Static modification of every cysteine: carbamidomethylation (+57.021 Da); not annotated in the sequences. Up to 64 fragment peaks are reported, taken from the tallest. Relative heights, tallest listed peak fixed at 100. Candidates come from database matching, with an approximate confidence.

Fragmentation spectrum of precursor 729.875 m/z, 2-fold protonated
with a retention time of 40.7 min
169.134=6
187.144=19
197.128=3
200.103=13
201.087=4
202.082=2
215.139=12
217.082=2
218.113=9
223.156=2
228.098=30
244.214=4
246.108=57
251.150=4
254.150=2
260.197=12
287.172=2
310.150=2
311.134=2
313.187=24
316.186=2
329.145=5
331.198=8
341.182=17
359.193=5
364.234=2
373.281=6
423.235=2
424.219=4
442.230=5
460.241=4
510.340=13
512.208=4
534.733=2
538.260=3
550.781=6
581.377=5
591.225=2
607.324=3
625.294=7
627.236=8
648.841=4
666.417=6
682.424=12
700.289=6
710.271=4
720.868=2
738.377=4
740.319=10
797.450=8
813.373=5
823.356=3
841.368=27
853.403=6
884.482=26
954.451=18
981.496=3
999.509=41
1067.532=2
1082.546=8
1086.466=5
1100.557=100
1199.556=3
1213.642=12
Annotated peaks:
mz,ion
260.197,y2
373.281,y3
510.340,y4
581.377,y5
682.424,y6
797.450,y7
884.482,y8
999.509,y9
1100.557,y10
550.781,y10^2+
1213.642,y11
607.324,y11^2+
246.108,b3
359.193,b4
460.241,b5
1086.466,b11
1199.556,b12
981.496,y9-18
1082.546,y10-18
648.841,y12-18^2+
228.098,b3-18
341.182,b4-18
442.230,b5-18
534.733,b11-18^2+
218.113,a3
331.198,a4
720.868,p-18^2+
187.144,internal-TI-28
197.128,internal-TI-18
215.139,internal-TI
217.082,internal-TD
223.156,internal-HI-28
251.150,internal-HI
310.150,internal-TAH
316.186,internal-TIT
364.234,internal-HII
423.235,internal-TAHI
Candidates, best first:
1. SGTITDSDTAHIIK - 99%
PTMs: none | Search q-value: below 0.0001 | Neutral mass: 1457.735 Da | Residues whose order the peaks leave open: S1-T3, I13-K14

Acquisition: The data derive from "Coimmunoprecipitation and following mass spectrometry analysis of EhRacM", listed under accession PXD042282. Species: Entamoeba histolytica HM-1:IMSS. Sample conditions: strain: HM-1:IMSS; material: trophozoites; genotype: HA-EhRacM overexpression; treatment: DSP crosslinking; medium: BIS medium; extract: anti-HA co-immunoprecipitation eluate. Proteins were cut into peptides with trypsin. Spectra from Orbitrap Fusion Lumos.